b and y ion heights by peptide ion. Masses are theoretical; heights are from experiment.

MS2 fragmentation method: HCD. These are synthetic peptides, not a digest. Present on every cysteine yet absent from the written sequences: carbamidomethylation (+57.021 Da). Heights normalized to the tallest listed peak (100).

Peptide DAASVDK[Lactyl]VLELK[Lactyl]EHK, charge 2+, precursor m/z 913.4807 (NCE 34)
BEGIN PEAKS
mz:147.1128 ab:6 (y(1))
mz:187.0713 ab:56 (b(2))
mz:258.1085 ab:41 (b(3))
mz:284.1717 ab:31 (y(2))
mz:345.1405 ab:28 (b(4))
mz:413.2143 ab:19 (y(3))
mz:444.2089 ab:4 (b(5))
mz:559.2358 ab:8 (b(6))
mz:613.3304 ab:35 (y(4))
mz:634.3665 ab:4 (y(9) 2+)
mz:691.8799 ab:9 (y(10) 2+)
mz:726.4145 ab:33 (y(5))
mz:741.4141 ab:4 (y(11) 2+)
mz:759.3519 ab:9 (b(7))
mz:784.9301 ab:7 (y(12) 2+)
mz:820.4487 ab:7 (y(13) 2+)
mz:840.4280 ab:5 (b(14) 2+)
mz:855.4570 ab:44 (y(6))
mz:858.4203 ab:5 (b(8))
mz:968.5411 ab:100 (y(7))
mz:971.5044 ab:2 (b(9))
mz:1067.6095 ab:58 (y(8))
mz:1267.7256 ab:29 (y(9))
mz:1382.7526 ab:74 (y(10))
mz:1481.8210 ab:21 (y(11))
mz:1568.8530 ab:15 (y(12))
mz:1639.8901 ab:3 (y(13))
END PEAKS

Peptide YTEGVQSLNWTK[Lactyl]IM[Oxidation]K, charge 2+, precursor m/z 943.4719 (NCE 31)
BEGIN PEAKS
mz:147.1128 ab:100 (y(1))
mz:265.1183 ab:30 (b(2))
mz:294.1482 ab:85 (y(2))
mz:394.1609 ab:25 (b(3))
mz:407.2323 ab:45 (y(3))
mz:451.1823 ab:70 (b(4))
mz:550.2507 ab:15 (b(5))
mz:561.3048 ab:3 (y(8) 2+)
mz:607.3484 ab:48 (y(4))
mz:708.3961 ab:41 (y(5))
mz:718.3843 ab:7 (y(11) 2+)
mz:878.4254 ab:17 (b(8))
mz:894.4753 ab:27 (y(6))
mz:992.4683 ab:2 (b(9))
mz:1008.5182 ab:49 (y(7))
mz:1121.6023 ab:72 (y(8))
mz:1178.5476 ab:12 (b(10))
mz:1208.6344 ab:23 (y(9))
mz:1336.6930 ab:26 (y(10))
mz:1435.7614 ab:3 (y(11))
mz:1621.8254 ab:6 (y(13))
END PEAKS

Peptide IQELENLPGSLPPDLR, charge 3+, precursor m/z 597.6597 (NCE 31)
BEGIN PEAKS
mz:175.1190 ab:8 (y(1))
mz:242.1499 ab:5 (b(2))
mz:250.6450 ab:1 (y(4) 2+)
mz:288.2030 ab:16 (y(2))
mz:299.1714 ab:8 (y(5) 2+)
mz:355.7134 ab:1 (y(6) 2+)
mz:371.1925 ab:8 (b(3))
mz:403.2299 ab:2 (y(3))
mz:476.2665 ab:4 (y(9) 2+)
mz:484.2766 ab:6 (b(4))
mz:500.2827 ab:3 (y(4))
mz:597.3355 ab:100 (y(5))
mz:613.3192 ab:1 (b(5))
mz:710.4196 ab:2 (y(6))
mz:727.3621 ab:3 (b(6))
mz:775.4147 ab:1 (y(14) 2+)
mz:797.4516 ab:4 (y(7))
mz:840.4462 ab:4 (b(7))
mz:854.4730 ab:2 (y(8))
mz:937.4989 ab:1 (b(8))
mz:951.5258 ab:6 (y(9))
mz:994.5204 ab:1 (b(9))
mz:1064.6099 ab:1 (y(10))
mz:1081.5524 ab:1 (b(10))
END PEAKS

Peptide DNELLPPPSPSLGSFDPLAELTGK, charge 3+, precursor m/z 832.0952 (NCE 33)
BEGIN PEAKS
mz:147.1128 ab:6 (y(1))
mz:204.1343 ab:14 (y(2))
mz:230.0771 ab:50 (b(2))
mz:305.1819 ab:21 (y(3))
mz:359.1198 ab:100 (b(3))
mz:414.7449 ab:8 (y(8) 2+)
mz:418.2660 ab:14 (y(4))
mz:472.2038 ab:43 (b(4))
mz:547.3086 ab:12 (y(5))
mz:585.2878 ab:11 (b(5))
mz:618.3457 ab:12 (y(6))
mz:682.3406 ab:3 (b(6))
mz:731.4298 ab:2 (y(7))
mz:766.4037 ab:7 (y(15) 2+)
mz:779.3934 ab:4 (b(7))
mz:809.9198 ab:2 (y(16) 2+)
mz:828.4825 ab:47 (y(8))
mz:858.4462 ab:3 (y(17) 2+)
mz:906.9725 ab:38 (y(18) 2+)
mz:943.5095 ab:14 (y(9))
mz:955.4989 ab:35 (y(19) 2+)
mz:1090.5779 ab:6 (y(10))
mz:1177.6100 ab:7 (y(11))
mz:1234.6313 ab:16 (y(12))
mz:1347.7155 ab:5 (y(13))
mz:1434.7474 ab:2 (y(14))
mz:1531.8003 ab:6 (y(15))
mz:1715.8850 ab:6 (y(17))
END PEAKS

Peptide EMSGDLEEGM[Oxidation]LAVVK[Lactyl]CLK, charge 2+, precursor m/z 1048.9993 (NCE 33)
BEGIN PEAKS
mz:147.1128 ab:71 (y(1))
mz:260.1969 ab:64 (y(2))
mz:261.0904 ab:100 (b(2))
mz:520.1708 ab:75 (b(5))
mz:633.2549 ab:68 (b(6))
mz:948.3615 ab:24 (b(9))
mz:1206.6584 ab:31 (y(10))
END PEAKS

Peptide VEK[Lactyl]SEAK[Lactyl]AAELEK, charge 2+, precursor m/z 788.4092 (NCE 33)
BEGIN PEAKS
mz:147.1128 ab:15 (y(1))
mz:229.1183 ab:25 (b(2))
mz:276.1554 ab:18 (y(2))
mz:389.2395 ab:26 (y(3))
mz:429.2344 ab:36 (b(3))
mz:516.2664 ab:2 (b(4))
mz:518.2820 ab:23 (y(4))
mz:589.3192 ab:27 (y(5))
mz:660.3563 ab:50 (y(6))
mz:674.3538 ab:6 (y(11) 2+)
mz:716.3461 ab:2 (b(6))
mz:860.4724 ab:32 (y(7))
mz:916.4622 ab:5 (b(7))
mz:931.5095 ab:44 (y(8))
mz:1060.5521 ab:35 (y(9))
mz:1147.5841 ab:100 (y(10))
mz:1347.7002 ab:28 (y(11))
mz:1476.7428 ab:4 (y(12))
END PEAKS

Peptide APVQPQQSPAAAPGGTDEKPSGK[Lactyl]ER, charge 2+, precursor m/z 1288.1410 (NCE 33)
BEGIN PEAKS
mz:169.0972 ab:33 (b(2))
mz:175.1190 ab:16 (y(1))
mz:268.1656 ab:21 (b(3))
mz:396.2242 ab:30 (b(4))
mz:621.3355 ab:22 (b(6))
mz:745.3839 ab:78 (y(6))
mz:749.3940 ab:15 (b(7))
mz:873.4789 ab:21 (y(7))
mz:1002.5214 ab:53 (y(8))
mz:1090.5326 ab:21 (y(21) 2+)
mz:1332.6390 ab:14 (y(12))
mz:1429.6918 ab:100 (y(13))
mz:1739.8558 ab:26 (y(17))
mz:1826.8879 ab:21 (y(18))
END PEAKS

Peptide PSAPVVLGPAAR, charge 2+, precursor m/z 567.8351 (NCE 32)
BEGIN PEAKS
mz:175.1190 ab:21 (y(1))
mz:185.0921 ab:26 (b(2))
mz:246.1561 ab:3 (y(2))
mz:256.1292 ab:35 (b(3))
mz:292.6794 ab:1 (y(6) 2+)
mz:317.1932 ab:1 (y(3))
mz:342.2136 ab:2 (y(7) 2+)
mz:353.1819 ab:8 (b(4))
mz:391.7478 ab:1 (y(8) 2+)
mz:414.2459 ab:18 (y(4))
mz:440.2742 ab:23 (y(9) 2+)
mz:452.2504 ab:10 (b(5))
mz:471.2674 ab:56 (y(5))
mz:475.7927 ab:10 (y(10) 2+)
mz:551.3188 ab:8 (b(6))
mz:584.3515 ab:48 (y(6))
mz:664.4028 ab:4 (b(7))
mz:683.4199 ab:48 (y(7))
mz:782.4883 ab:15 (y(8))
mz:818.4771 ab:1 (b(9))
mz:879.5411 ab:100 (y(9))
mz:889.5142 ab:1 (b(10))
mz:950.5782 ab:19 (y(10))
mz:960.5513 ab:1 (b(11))
mz:1037.6102 ab:28 (y(11))
END PEAKS

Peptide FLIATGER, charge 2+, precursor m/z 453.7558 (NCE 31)
BEGIN PEAKS
mz:175.1190 ab:12 (y(1))
mz:231.6190 ab:1 (y(4) 2+)
mz:261.1598 ab:44 (b(2))
mz:304.1616 ab:2 (y(2))
mz:323.6796 ab:2 (y(6) 2+)
mz:361.1830 ab:8 (y(3))
mz:374.2438 ab:4 (b(3))
mz:380.2216 ab:1 (y(7) 2+)
mz:462.2307 ab:24 (y(4))
mz:533.2678 ab:64 (y(5))
mz:646.3519 ab:100 (y(6))
mz:759.4359 ab:9 (y(7))
END PEAKS

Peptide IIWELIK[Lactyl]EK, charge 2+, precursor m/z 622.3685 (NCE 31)
BEGIN PEAKS
mz:147.1128 ab:21 (y(1))
mz:227.1754 ab:42 (b(2))
mz:276.1554 ab:9 (y(2))
mz:413.2547 ab:7 (b(3))
mz:476.2715 ab:55 (y(3))
mz:509.2844 ab:16 (y(7) 2+)
mz:542.2973 ab:16 (b(4))
mz:549.3157 ab:1 (b(8) 2+)
mz:589.3555 ab:39 (y(4))
mz:655.3813 ab:3 (b(5))
mz:702.4396 ab:35 (y(5))
mz:831.4822 ab:48 (y(6))
mz:1017.5615 ab:100 (y(7))
mz:1130.6456 ab:11 (y(8))
END PEAKS